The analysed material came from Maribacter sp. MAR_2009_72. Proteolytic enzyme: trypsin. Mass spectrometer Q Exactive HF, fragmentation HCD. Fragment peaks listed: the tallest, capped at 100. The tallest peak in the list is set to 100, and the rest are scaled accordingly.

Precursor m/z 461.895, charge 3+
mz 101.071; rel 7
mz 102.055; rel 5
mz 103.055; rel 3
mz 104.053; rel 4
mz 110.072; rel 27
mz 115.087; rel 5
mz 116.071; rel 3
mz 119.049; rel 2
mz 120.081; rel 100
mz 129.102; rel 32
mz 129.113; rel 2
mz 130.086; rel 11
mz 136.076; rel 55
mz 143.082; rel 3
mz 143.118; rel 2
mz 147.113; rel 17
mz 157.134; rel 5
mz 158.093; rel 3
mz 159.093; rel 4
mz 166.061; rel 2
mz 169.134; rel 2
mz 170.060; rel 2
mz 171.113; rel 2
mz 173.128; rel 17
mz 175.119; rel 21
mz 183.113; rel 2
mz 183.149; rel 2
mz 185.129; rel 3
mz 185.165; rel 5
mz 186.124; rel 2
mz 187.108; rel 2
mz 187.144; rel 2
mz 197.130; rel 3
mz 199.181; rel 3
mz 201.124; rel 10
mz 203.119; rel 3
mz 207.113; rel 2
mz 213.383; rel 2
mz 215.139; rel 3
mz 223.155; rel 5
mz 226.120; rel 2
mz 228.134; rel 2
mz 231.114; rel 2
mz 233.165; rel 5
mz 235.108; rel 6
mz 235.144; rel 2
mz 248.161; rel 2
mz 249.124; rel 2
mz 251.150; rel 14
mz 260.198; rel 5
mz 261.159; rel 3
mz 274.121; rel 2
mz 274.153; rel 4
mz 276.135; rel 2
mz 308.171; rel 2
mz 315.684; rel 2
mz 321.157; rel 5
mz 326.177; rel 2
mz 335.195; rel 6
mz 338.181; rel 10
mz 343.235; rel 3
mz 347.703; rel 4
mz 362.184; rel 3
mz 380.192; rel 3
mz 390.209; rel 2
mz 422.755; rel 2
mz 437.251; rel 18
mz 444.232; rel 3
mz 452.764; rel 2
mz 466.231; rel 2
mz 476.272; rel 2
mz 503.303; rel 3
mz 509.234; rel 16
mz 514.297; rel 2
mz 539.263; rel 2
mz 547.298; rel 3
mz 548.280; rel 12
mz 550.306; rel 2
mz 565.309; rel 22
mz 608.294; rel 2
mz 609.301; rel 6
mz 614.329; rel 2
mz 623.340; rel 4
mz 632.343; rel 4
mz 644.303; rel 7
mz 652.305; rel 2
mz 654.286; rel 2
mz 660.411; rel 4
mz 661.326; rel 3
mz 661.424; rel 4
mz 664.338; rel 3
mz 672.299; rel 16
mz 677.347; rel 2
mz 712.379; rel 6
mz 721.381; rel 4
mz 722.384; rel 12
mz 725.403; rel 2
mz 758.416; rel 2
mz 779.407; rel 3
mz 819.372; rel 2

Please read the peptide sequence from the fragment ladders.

From precursor m/z 461.895 and charge 3+, the neutral mass comes to 1382.663 Da.

y ions: C-terminus first, starting mass water plus a proton (19.018):
y1 175.119: +156.101 = R
y2 338.181: +163.062 = Y
y3 437.251: +99.070 = V
y4 565.309: +128.058 = Q
y5 712.379: +147.070 = F
The gap from the last y ion to the whole peptide (MH+) is 671.29, which corresponds to a gap, left open

b ladder from the N-terminus, baseline proton = 1.007:
b2 251.150: +250.143 = a gap (could be H + L/I, in either order)
b3 380.192: +129.042 = E
b4 509.234: +129.042 = E
b5 672.299: +163.065 = Y
b6 819.372: +147.073 = F

Sequence with mass gaps: <250.143>EEYFQVYR.

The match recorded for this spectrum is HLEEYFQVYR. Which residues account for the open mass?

- HL: calculated 250.143, observed 250.143
Whole peptide: calculated 1382.662 Da, measured 1382.663.

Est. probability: 0.99
Identified fragments: 101.071 [immonium Q] | 102.055 [immonium E] | 110.072 [immonium H] | 120.081 [immonium F] | 129.113 [immonium R] | 136.076 [immonium Y] | 158.093 [y1-NH3] | 175.119 [y1] | 223.155 [a2] | 228.134 [int. QV] | 251.150 [b2] | 276.135 [int. FQ] | 321.157 [y2-NH3] | 338.181 [y2] | 362.184 [b3-H2O] | 380.192 [b3] | 437.251 [y3] | 509.234 [b4] | 547.298 [y4-H2O] | 548.280 [y4-NH3] | 565.309 [y4] | 644.303 [a5] | 654.286 [b5-H2O] | 672.299 [b5] | 712.379 [y5] | 819.372 [b6]